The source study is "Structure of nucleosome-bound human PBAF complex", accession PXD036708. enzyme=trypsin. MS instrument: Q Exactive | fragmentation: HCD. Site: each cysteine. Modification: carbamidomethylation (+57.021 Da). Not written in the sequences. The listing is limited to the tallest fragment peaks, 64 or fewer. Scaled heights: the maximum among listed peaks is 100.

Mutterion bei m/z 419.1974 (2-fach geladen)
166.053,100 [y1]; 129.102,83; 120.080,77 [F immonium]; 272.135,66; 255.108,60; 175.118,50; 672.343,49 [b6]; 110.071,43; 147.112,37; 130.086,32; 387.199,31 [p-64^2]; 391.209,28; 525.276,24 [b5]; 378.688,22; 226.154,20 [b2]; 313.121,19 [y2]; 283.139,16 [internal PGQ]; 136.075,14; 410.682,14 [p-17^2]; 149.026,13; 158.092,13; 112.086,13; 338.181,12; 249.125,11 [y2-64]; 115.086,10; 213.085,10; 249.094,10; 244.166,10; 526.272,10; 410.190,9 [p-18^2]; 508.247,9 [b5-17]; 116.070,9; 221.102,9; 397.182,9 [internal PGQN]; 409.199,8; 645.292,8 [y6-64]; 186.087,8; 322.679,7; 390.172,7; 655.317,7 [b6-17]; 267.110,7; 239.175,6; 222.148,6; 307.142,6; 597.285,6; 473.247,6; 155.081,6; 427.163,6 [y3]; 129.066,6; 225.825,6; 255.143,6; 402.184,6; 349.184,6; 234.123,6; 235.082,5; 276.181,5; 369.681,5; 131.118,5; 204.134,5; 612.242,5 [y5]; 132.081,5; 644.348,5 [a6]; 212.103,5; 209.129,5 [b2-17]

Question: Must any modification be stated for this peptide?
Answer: Yes. To report: oxidation on M7.

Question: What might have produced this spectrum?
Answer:
  KPGQNFM[Oxidation], good, 95%

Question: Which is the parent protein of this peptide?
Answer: AT-rich interactive domain-containing protein 2 (ARID2, Q68CP9), residues 1627 to 1633.

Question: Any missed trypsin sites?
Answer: None present.

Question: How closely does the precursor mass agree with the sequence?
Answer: Theoretical m/z 419.1998; mass error -5.8 ppm.

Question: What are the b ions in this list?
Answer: b2, b5 and b6.